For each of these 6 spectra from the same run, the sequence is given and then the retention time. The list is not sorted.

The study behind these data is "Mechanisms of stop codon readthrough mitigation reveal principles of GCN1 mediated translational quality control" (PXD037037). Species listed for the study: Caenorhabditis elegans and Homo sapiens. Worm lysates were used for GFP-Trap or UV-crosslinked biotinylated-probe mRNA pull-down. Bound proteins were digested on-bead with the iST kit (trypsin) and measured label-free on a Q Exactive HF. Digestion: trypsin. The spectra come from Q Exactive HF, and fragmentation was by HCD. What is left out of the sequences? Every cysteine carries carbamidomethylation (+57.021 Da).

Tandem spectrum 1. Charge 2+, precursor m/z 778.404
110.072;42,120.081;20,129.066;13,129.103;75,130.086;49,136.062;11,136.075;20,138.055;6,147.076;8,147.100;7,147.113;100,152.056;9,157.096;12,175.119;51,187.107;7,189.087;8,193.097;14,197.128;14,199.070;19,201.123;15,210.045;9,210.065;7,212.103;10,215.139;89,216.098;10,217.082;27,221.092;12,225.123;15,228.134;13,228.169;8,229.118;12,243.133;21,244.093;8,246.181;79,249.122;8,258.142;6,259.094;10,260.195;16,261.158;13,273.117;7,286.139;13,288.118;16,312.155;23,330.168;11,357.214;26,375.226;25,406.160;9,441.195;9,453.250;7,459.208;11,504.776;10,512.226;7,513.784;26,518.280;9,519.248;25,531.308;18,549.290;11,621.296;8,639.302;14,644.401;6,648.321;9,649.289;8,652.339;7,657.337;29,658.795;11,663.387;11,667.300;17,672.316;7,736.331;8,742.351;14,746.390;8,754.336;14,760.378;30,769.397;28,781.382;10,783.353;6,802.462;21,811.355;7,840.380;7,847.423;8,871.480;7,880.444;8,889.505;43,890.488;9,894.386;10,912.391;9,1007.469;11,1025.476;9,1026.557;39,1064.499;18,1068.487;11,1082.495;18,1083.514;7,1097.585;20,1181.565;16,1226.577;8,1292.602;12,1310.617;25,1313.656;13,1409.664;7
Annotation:
* 147.113 = y(1) +K
* 246.181 = y(2) +V
* 375.226 = y(3) +E
* 531.308 = y(5) +GV
* 644.401 = y(6) +I
* 802.462 = y(8) +GT
* 889.505 = y(9) +S
* 1026.557 = y(10) +H
* 513.784 = y(10)++
* 1097.585 = y(11) +A
* 1313.656 = y(13) +SE
* 657.337 = y(13)++
* 243.133 = b(2) +EI
* 330.168 = b(3) +S
* 459.208 = b(4) +E
* 667.300 = b(6) +AH
* 754.336 = b(7) +S
* 811.355 = b(8) +G
* 912.391 = b(9) +T
* 1025.476 = b(10) +I
* 1082.495 = b(11) +G
* 1181.565 = b(12) +V
* 1310.617 = b(13) +E
* 1409.664 = b(14) +V
* 129.103 = y(1)-H2O
* 130.086 = y(1)-NH3
* 228.169 = y(2)-H2O
* 357.214 = y(3)-H2O
* 871.480 = y(9)-H2O
* 504.776 = y(10)-H2O++
* 648.321 = y(13)-H2O++
* 225.123 = b(2)-H2O
* 312.155 = b(3)-H2O
* 441.195 = b(4)-H2O
* 512.226 = b(5)-H2O
* 649.289 = b(6)-H2O
* 736.331 = b(7)-H2O
* 894.386 = b(9)-H2O
* 1007.469 = b(10)-H2O
* 1064.499 = b(11)-H2O
* 1292.602 = b(13)-H2O
* 215.139 = a(2)
* 769.397 = p-H2O++
* 157.096 = int GV
* 189.087 = int SE-CO
* 199.070 = int SE-H2O
* 201.123 = int IS
* 217.082 = int SE
* 229.118 = int VE
* 286.139 = int GVE
* 288.118 = int SEA
* 110.072 = imm H
Shortlist:
* EISEAHSGTIGVEVK (almost certain, 99%)
RT: 61.6 min

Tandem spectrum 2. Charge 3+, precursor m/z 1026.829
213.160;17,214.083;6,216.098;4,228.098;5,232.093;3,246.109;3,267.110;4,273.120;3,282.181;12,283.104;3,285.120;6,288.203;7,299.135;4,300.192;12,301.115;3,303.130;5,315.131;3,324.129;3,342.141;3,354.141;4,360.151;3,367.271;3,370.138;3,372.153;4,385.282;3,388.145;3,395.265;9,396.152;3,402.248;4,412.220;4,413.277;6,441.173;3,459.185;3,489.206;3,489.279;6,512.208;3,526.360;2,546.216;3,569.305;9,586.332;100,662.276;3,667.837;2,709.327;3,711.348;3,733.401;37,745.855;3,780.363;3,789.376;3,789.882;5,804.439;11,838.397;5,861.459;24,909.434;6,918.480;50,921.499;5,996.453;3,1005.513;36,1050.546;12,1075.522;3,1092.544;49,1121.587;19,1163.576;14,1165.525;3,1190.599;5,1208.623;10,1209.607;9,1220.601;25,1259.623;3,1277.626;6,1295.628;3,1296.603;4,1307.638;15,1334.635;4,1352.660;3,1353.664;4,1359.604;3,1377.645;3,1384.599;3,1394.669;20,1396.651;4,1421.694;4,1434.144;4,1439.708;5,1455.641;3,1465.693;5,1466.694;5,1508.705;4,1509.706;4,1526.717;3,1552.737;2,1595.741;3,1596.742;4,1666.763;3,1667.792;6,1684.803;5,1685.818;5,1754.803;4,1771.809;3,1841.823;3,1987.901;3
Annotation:
* 288.203 = y(2) +IR
* 402.248 = y(3) +N
* 489.279 = y(4) +S
* 586.332 = y(5) +P
* 733.401 = y(6) +F
* 804.439 = y(7) +A
* 861.459 = y(8) +G
* 918.480 = y(9) +G
* 1005.513 = y(10) +S
* 1092.544 = y(11) +S
* 1163.576 = y(12) +A
* 1220.601 = y(13) +G
* 1307.638 = y(14) +S
* 1394.669 = y(15) +S
* 1465.693 = y(16) +A
* 1552.737 = y(17) +S
* 213.160 = b(2) +LV
* 300.192 = b(3) +S
* 413.277 = b(4) +I
* 526.360 = b(5) +L
* 921.499 = b(8) +EEH
* 1050.546 = b(9) +E
* 1121.587 = b(10) +A
* 1208.623 = b(11) +S
* 1352.660 = b(13) +SG
* 1439.708 = b(14) +S
* 1526.717 = b(15) +S
* 1684.803 = b(17) +SA
* 569.305 = y(5)-NH3
* 1075.522 = y(11)-NH3
* 1377.645 = y(15)-NH3
* 282.181 = b(3)-H2O
* 395.265 = b(4)-H2O
* 1190.599 = b(11)-H2O
* 1277.626 = b(12)-H2O
* 667.837 = b(13)-H2O++
* 1421.694 = b(14)-H2O
* 711.348 = b(14)-H2O++
* 1595.741 = b(16)-H2O
* 385.282 = a(4)
* 214.083 = int SSG-H2O
* 216.098 = int SGA
* 228.098 = int ASS-H2O
* 232.093 = int SSG
* 246.109 = int ASS
* 267.110 = int EH
* 273.120 = int SGGA
* 299.135 = int PSN
* 303.130 = int ASSG
* 396.152 = int EEH
* 412.220 = int PSNI
* 1353.664 = b(13) M+1
* 1466.694 = y(16) M+1
* 1596.742 = b(16)-H2O M+1
* 1685.818 = b(17) M+1
Shortlist:
* LVSILEEHEASSGSSSASSGASSGGAFPSNIR (almost certain, 99%)
RT: 113.2 min

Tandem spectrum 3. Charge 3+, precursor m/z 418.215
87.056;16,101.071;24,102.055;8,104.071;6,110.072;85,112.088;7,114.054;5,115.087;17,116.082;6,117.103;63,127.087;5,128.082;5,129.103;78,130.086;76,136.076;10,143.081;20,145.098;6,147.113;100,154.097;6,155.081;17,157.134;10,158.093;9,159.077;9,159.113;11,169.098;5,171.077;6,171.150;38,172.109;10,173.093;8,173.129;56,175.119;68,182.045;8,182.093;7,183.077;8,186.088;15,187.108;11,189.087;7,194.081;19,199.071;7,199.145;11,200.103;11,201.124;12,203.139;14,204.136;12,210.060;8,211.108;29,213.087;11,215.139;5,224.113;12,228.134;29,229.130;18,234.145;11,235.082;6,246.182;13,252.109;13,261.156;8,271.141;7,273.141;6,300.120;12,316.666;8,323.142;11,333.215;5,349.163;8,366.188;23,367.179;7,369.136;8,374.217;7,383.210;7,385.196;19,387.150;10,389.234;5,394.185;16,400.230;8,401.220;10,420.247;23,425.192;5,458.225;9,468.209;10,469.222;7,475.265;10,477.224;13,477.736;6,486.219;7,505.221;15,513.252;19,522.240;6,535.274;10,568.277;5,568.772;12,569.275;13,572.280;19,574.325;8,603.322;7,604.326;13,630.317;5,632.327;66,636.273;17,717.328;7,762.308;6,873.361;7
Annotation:
* 147.113 = y(1) +K
* 246.182 = y(2) +V
* 333.215 = y(3) +S
* 420.247 = y(4) +S
* 535.274 = y(5) +D
* 632.327 = y(6) +P
* 316.666 = y(6)++
* 385.196 = y(7)++ +H
* 477.736 = y(9)++ +AN
* 513.252 = y(10)++ +A
* 228.134 = b(2) +VQ
* 129.103 = y(1)-H2O
* 130.086 = y(1)-NH3
* 469.222 = y(9)-NH3++
* 568.277 = y(11)-H2O++
* 568.772 = y(11)-NH3++
* 211.108 = b(2)-NH3
* 271.141 = int QAA
* 300.120 = int PDS
* 349.163 = int NHP
* 387.150 = int PDSS
* 394.185 = int AANH
* 486.219 = int PDSSV
* 87.056 = imm N
* 101.071 = imm Q
* 110.072 = imm H
* 569.275 = y(11)-NH3++ M+1
Shortlist:
* VQAANHPDSSVK (almost certain, 99%)
RT: 14.6 min

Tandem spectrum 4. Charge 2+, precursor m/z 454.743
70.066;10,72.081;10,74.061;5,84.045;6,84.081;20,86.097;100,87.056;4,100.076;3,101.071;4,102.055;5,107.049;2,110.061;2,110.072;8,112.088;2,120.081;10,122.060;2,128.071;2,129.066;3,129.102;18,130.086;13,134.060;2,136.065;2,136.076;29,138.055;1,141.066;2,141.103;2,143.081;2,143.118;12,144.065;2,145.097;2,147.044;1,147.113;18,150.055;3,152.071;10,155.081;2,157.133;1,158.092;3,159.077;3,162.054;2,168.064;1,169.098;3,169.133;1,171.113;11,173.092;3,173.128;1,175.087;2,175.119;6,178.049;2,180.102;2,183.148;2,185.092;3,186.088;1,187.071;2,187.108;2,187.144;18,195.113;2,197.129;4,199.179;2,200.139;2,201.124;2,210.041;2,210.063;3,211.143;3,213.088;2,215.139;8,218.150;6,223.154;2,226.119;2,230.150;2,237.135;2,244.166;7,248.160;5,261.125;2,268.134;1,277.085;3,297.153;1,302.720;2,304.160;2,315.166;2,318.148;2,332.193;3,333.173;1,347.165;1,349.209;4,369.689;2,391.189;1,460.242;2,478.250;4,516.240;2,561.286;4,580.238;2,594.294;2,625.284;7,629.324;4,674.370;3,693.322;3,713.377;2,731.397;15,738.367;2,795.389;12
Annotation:
* 147.113 = y(1) +K
* 248.160 = y(2) +T
* 349.209 = y(3) +T
* 478.250 = y(4) +E
* 625.284 = y(5) +M(ox)
* 738.367 = y(6) +L
* 369.689 = y(6)++
* 795.389 = y(7) +G
* 171.113 = b(2) +LG
* 129.102 = y(1)-H2O
* 130.086 = y(1)-NH3
* 230.150 = y(2)-H2O
* 460.242 = y(4)-H2O
* 561.286 = y(5)-CH4SO
* 674.370 = y(6)-CH4SO
* 731.397 = y(7)-CH4SO
* 143.118 = a(2)
* 318.148 = int GLM(ox)
* 74.061 = imm T
* 84.045 = imm E-H2O
* 84.081 = imm K-NH3
* 86.097 = imm L/I
* 102.055 = imm E
Shortlist:
* LGLM(ox)ETTK (almost certain, 99%)
RT: 41.5 min

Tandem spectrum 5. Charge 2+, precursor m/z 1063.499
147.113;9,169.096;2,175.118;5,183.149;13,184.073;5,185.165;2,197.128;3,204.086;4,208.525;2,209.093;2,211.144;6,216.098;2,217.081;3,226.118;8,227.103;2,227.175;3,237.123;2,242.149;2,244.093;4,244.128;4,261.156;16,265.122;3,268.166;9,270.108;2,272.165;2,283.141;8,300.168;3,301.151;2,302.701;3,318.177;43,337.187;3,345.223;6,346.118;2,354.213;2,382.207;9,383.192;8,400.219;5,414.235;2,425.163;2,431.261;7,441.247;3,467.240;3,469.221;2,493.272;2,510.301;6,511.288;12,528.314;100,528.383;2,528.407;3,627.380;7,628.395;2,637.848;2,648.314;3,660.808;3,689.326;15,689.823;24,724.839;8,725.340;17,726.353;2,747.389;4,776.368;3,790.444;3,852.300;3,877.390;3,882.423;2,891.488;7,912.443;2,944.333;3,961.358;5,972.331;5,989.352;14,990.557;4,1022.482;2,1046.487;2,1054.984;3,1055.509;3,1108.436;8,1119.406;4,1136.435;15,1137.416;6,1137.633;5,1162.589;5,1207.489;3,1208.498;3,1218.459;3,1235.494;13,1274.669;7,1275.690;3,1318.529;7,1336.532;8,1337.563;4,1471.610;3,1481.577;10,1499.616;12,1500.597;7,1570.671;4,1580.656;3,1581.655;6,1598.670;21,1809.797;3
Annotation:
* 147.113 = y(1) +K
* 261.156 = y(2) +N
* 318.177 = y(3) +G
* 431.261 = y(4) +I
* 528.314 = y(5) +P
* 627.380 = y(6) +V
* 790.444 = y(7) +Y
* 891.488 = y(8) +T
* 990.557 = y(9) +V
* 1137.633 = y(10) +F
* 1274.669 = y(11) +H
* 637.848 = y(11)++
* 244.093 = b(3) +GGE
* 852.300 = b(8)
* 989.352 = b(9) +H
* 1136.435 = b(10) +F
* 1235.494 = b(11) +V
* 1336.532 = b(12) +T
* 1499.616 = b(13) +Y
* 1598.670 = b(14) +V
* 244.128 = y(2)-NH3
* 300.168 = y(3)-H2O
* 301.151 = y(3)-NH3
* 414.235 = y(4)-NH3
* 511.288 = y(5)-NH3
* 972.331 = b(9)-NH3
* 1119.406 = b(10)-NH3
* 1218.459 = b(11)-NH3
* 1318.529 = b(12)-H2O
* 1481.577 = b(13)-H2O
* 1580.656 = b(14)-H2O
* 1581.655 = b(14)-NH3
* 216.098 = a(3)
* 961.358 = a(9)
* 1108.436 = a(10)
* 1471.610 = a(13)
* 1570.671 = a(14)
* 1054.984 = p-NH3++
* 183.149 = int PI-CO
* 197.128 = int VP
* 211.144 = int PI
* 217.081 = int ES
* 268.166 = int PIG
* 382.207 = int PIGN
Shortlist:
* GGESEDNYHFVTYVPIGNK (almost certain, 99%)
RT: 112.0 min

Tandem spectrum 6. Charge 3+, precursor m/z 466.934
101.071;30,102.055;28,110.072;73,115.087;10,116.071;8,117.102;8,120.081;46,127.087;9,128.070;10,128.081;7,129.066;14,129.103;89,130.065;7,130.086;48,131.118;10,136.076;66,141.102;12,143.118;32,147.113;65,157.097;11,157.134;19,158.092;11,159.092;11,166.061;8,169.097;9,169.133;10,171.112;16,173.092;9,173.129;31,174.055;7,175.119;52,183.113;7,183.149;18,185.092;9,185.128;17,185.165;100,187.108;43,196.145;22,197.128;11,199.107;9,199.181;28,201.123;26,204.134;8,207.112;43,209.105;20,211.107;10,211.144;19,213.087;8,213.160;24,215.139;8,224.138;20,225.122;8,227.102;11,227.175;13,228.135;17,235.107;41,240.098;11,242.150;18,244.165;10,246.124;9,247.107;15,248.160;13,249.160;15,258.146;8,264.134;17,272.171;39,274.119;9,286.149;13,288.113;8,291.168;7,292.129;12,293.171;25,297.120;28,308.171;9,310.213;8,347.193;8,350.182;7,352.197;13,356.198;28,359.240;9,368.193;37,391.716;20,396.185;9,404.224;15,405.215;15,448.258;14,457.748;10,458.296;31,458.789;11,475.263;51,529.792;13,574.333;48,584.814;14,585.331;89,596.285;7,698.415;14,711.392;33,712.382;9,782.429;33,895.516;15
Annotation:
* 175.119 = y(1) +R
* 404.224 = y(4) +GAT
* 475.263 = y(5) +A
* 574.333 = y(6) +V
* 711.392 = y(7) +H
* 356.198 = y(7)++
* 782.429 = y(8) +A
* 391.716 = y(8)++
* 895.516 = y(9) +L
* 448.258 = y(9)++
* 529.792 = y(10)++ +Y
* 213.160 = b(2) +VI
* 158.092 = y(1)-NH3
* 347.193 = y(7)-H2O++
* 584.814 = y(11)-H2O++
* 185.165 = a(2)
* 228.135 = int VAG
* 308.171 = int AHV
* 405.215 = int IQY
* 101.071 = imm Q
* 110.072 = imm H
* 136.076 = imm Y
Shortlist:
* VIQYLAHVAGATR (almost certain, 99%)
RT: 84.0 min